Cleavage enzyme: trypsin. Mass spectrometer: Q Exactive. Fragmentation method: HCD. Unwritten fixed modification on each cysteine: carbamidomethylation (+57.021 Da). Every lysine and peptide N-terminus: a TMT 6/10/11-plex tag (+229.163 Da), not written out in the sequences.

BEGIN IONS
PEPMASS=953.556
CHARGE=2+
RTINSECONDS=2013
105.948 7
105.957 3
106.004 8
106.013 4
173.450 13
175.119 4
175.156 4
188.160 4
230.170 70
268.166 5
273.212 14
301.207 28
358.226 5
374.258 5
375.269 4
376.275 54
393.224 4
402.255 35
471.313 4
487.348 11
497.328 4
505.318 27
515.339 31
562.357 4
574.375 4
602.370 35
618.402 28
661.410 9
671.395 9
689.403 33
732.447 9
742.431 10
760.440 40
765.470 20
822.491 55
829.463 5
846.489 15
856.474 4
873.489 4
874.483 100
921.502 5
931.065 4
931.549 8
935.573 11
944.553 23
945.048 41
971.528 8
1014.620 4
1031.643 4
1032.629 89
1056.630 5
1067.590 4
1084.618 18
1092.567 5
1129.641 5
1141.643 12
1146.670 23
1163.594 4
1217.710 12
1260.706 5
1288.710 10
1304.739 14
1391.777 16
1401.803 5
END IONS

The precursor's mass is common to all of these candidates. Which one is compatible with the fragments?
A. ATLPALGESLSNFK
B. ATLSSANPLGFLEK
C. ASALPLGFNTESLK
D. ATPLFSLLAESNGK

Option B, ATLSSANPLGFLEK.

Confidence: almost certain
Marked peaks: cleaved tag 230.17, PLG internal 268.17, a1 273.21, b1 301.21, a2 374.26, y1 376.28, b2 402.26, a3 487.35, b3-18 497.33, y2 505.32, b3 515.34, a4 574.38, b4 602.37, y3 618.40, a5 661.41, b5-18 671.40, b5 689.40, a6 732.45, b6-18 742.43, b6 760.44, y4 765.47, y5 822.49, a7 846.49, b7-18 856.47, b7 874.48, y6 935.57, p-18^2 944.55, p-17^2 945.05, b8 971.53, y7-18 1014.62, y7 1032.63, a9 1056.63, b9-17 1067.59, b9 1084.62, y8-17 1129.64, b10 1141.64, y8 1146.67, y9 1217.71, a11 1260.71, b11 1288.71, y10 1304.74, y11 1391.78, b12 1401.80